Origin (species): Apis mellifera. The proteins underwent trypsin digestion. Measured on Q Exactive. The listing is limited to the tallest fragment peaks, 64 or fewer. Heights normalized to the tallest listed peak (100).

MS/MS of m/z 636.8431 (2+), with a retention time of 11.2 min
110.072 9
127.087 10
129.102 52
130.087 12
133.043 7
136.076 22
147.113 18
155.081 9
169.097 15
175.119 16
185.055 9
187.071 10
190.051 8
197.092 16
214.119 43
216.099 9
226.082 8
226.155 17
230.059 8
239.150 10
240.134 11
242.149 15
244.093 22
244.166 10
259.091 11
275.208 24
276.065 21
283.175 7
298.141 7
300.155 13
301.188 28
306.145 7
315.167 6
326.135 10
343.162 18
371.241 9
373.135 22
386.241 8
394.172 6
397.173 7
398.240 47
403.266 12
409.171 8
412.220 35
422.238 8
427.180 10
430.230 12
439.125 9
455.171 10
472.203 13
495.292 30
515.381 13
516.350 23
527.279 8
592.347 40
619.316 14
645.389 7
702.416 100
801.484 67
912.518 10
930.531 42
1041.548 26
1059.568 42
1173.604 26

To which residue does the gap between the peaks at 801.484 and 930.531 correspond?
The spacing comes out at 129.047. That corresponds to glutamate (E), residue mass 129.043.

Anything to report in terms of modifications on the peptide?
No reportable modification.

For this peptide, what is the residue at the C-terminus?
Lysine (K).

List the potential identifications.
  VNEEVGELQKK [0.99]

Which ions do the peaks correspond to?
129.102 -> y1-H2O, 130.087 -> y1-NH3, 147.113 -> y1, 187.071 -> int(GE), 197.092 -> b2-NH3, 214.119 -> b2, 216.099 -> int(NE-CO), 226.082 -> int(NE-H2O), 242.149 -> int(LQ), 244.093 -> int(NE), 259.091 -> int(EE), 275.208 -> y2, 300.155 -> int(GEL), 315.167 -> a3, 326.135 -> b3-NH3, 343.162 -> b3, 373.135 -> int(NEE), 386.241 -> y3-NH3, 403.266 -> y3, 472.203 -> b4, 516.350 -> y4, 645.389 -> y5, 702.416 -> y6, 801.484 -> y7, 912.518 -> y8-H2O, 930.531 -> y8, 1041.548 -> y9-H2O, 1059.568 -> y9, 1173.604 -> y10

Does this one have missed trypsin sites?
Missed cleavage count: 1; located after K10.

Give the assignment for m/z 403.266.
m/z 403.266 is labelled y3, which refers to the last 3 residues (QKK), charge 1+.

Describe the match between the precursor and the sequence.
The deviation from the calculated m/z of 636.8433 is -0.4 ppm.